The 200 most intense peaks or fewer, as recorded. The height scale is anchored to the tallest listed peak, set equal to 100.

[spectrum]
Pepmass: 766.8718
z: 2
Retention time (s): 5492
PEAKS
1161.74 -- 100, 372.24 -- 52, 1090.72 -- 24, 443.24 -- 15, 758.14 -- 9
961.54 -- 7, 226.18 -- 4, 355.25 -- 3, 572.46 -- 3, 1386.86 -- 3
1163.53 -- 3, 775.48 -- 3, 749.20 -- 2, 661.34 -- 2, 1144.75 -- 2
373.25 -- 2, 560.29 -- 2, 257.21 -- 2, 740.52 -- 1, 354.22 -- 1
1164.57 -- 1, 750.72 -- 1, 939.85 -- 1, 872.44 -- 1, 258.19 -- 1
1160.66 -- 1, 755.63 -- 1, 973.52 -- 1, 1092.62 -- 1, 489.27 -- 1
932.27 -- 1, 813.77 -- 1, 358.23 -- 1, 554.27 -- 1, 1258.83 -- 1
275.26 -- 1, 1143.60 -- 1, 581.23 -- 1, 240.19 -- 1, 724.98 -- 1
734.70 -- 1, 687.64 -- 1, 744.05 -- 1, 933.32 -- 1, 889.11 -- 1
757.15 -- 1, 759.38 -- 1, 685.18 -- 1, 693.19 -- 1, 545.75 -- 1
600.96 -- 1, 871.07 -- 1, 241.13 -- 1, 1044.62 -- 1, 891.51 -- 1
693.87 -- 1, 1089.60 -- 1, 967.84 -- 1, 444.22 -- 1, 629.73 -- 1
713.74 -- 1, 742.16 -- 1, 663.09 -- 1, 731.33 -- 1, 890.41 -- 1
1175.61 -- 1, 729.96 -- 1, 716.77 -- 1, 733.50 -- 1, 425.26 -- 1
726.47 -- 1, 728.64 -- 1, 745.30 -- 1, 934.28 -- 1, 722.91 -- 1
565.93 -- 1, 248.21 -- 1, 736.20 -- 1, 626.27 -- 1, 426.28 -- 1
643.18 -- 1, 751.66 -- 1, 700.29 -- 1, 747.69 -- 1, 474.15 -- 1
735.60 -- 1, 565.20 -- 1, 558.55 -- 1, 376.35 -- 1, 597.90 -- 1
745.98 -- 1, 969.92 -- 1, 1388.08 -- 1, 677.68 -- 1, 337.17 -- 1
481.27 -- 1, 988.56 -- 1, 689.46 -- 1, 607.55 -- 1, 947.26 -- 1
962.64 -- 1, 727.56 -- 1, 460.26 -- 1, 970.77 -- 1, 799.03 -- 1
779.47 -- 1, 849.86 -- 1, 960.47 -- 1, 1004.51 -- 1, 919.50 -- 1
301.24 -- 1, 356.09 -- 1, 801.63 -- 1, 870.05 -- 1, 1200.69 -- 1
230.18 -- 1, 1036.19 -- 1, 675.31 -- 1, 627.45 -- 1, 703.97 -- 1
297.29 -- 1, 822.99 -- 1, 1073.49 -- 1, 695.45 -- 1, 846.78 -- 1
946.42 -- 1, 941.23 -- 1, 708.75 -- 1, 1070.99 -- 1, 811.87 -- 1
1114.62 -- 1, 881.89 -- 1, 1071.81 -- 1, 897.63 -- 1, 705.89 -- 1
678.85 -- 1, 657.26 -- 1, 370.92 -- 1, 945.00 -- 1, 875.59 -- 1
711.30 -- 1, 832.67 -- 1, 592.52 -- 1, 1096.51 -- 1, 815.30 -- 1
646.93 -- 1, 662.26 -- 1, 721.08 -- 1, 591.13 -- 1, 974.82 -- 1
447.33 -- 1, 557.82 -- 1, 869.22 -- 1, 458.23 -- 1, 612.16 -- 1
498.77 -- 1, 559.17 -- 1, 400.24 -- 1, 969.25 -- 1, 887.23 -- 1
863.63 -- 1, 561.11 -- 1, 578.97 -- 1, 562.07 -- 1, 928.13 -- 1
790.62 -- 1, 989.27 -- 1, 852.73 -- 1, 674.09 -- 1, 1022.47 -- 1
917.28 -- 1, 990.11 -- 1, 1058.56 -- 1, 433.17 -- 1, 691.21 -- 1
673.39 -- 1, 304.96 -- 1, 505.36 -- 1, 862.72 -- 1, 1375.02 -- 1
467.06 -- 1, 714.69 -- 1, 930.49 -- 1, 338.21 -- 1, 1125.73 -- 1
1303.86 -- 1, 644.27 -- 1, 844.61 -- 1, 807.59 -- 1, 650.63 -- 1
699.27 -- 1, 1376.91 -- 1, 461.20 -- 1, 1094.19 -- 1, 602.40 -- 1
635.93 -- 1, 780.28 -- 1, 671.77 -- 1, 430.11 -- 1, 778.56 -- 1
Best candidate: (tmt)-QMATNWEAPQQ
How sure: very strong, 99%
PTMs: a TMT 6/10/11-plex tag on the N-terminus
Monoisotopic mass: 1531.7292 Da
Precursor mass error: -0.1 ppm
Bonds covered: 5 of 10
Peptide ends: one end was not made by the enzyme
Residues whose order the peaks leave open: Q1-N5, P9-Q10
Ions assigned:
y(3) 372.24
y(4) 443.24
y(5) 572.46
b(5) 775.48
b(6) 961.54
b(7) 1090.72
b(8) 1161.74
b(10) 1386.86
y(3)-17 355.25
prec-18^2 758.14
y(3)-17 iso1 356.09
y(3) iso1 373.25
y(4) iso1 444.22
b(6) iso1 962.64

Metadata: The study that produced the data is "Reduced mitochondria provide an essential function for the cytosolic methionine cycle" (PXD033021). Sample origin: Paratrimastix pyriformis. Conditions of this sample: material: cells; tmt channels: differential centrifugation subcellular fractions (LOPIT). For digestion, trypsin was used. The fragmentation method was CID, and the measurements were made on Orbitrap Fusion. MS2 resolution: low (0.5 m/z tolerance).